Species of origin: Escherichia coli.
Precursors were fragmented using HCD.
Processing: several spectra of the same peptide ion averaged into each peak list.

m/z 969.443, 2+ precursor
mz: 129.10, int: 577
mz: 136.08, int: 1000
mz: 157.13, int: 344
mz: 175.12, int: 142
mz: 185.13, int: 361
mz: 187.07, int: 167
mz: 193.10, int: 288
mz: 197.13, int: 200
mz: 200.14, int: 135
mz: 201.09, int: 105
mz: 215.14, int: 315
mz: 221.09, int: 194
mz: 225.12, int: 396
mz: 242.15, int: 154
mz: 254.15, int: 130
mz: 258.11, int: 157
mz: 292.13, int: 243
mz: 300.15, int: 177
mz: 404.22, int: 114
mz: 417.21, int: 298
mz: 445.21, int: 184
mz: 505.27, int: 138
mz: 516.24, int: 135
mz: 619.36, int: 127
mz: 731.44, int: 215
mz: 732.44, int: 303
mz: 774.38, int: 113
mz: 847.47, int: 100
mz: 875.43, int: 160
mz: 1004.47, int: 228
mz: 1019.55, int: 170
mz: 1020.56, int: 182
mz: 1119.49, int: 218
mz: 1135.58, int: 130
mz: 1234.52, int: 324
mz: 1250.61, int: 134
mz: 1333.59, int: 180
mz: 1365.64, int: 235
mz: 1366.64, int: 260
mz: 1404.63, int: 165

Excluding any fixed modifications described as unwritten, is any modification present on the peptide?
Yes: a heavy SILAC label on R17.

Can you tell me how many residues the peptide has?
17 residues.

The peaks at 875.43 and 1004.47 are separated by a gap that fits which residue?
The observed gap, 129.04, agrees with the residue mass of glutamate (E), 129.04.

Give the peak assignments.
{"185.13": "y1+ +R(+10.01)", "417.21": "y3+ +TM", "774.38": "y6+ +TQQ", "875.43": "y7+ +T", "1004.47": "y8+ +E", "1119.49": "y9+ +D", "1234.52": "y10+ +D", "1333.59": "y11+ +V", "1404.63": "y12+ +A", "300.15": "b3+ +ELG", "225.12": "b2-H2O+", "445.21": "b4-H2O+", "516.24": "b5-H2O+", "215.14": "a2+", "193.10": "int(GY-CO)", "221.09": "int(GY)", "242.15": "int(AAV)", "292.13": "int(GYA)", "136.08": "Y immonium"}

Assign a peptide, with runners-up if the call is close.
ELGYAAVDDETTQQTMR(+10.01) [99%]

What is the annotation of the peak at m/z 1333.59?
m/z 1333.59: y11+, the last 11 residues (VDDETTQQTMR), charge 1+.